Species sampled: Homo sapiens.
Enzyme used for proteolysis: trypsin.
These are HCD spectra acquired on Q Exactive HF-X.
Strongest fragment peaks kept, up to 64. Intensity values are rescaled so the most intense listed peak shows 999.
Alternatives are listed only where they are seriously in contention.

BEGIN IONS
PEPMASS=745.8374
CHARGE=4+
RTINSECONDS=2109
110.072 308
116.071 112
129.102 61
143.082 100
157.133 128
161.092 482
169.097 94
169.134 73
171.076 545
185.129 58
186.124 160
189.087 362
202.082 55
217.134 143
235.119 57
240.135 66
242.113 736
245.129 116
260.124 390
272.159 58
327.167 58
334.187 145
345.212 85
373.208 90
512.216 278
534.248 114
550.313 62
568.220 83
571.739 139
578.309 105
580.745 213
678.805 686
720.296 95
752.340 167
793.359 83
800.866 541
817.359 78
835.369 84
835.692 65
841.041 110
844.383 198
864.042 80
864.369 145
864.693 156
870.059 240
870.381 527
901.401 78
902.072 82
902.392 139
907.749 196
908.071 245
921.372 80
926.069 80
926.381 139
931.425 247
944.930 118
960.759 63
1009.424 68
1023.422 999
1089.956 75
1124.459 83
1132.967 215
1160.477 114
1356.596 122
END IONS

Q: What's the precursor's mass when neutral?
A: 2979.320 Da, found by subtracting 1.00728 from the m/z and multiplying the difference by 4.

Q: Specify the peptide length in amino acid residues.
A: Length: 27 residues.

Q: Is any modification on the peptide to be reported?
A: Yes, carbamidomethylation on K7, carbamidomethylation on C9, carbamidomethylation on C24 and carbamidomethylation on C25.

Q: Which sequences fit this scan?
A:
1. TSALSAK(+57.02)SC(+57.02)ESNSPFPVHPGTAEC(+57.02)C(+57.02)TK - strong, 85%

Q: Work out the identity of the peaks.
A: 1023.42 [y9] | 242.11 [b3-18] | 678.81 [y12^2] | 171.08 [b2-18] | 800.87 [y14^2] | 161.09 [a2] | 260.12 [b3] | 189.09 [b2] | 110.07 [immonium H] | 512.22 [y9^2] | 931.43 [y25^3] | 870.06 [y23^3] | 1132.97 [y20^2] | 580.75 [y10^2] | 844.38 [y15^2] | 907.75 [y24^3] | 752.34 [y13^2] | 334.19 [int. PVH] | 217.13 [int. PF-28] | 571.74 [y10-18^2] | 926.38 [y8] | 157.13 [int. AL-28] | 1356.60 [y12] | 944.93 [y17^2] | 245.13 [int. PF] | 1160.48 [y10] | 534.25 [y14^3] | 116.07 [y2-17^2] | 841.04 [y22^3] | 578.31 [int. PFPVH] | 373.21 [b4] | 345.21 [a4] | 835.37 [y15-18^2] | 1124.46 [y20-17^2] | 568.22 [y4] | 817.36 [y21^3] | 901.40 [y16^2] | 1009.42 [y18^2] | 129.10 [y1-18] | 185.13 [int. AL] | 327.17 [int. PGTA] | 272.16 [int. SAL] | 235.12 [int. HP] | 202.08 [int. SN]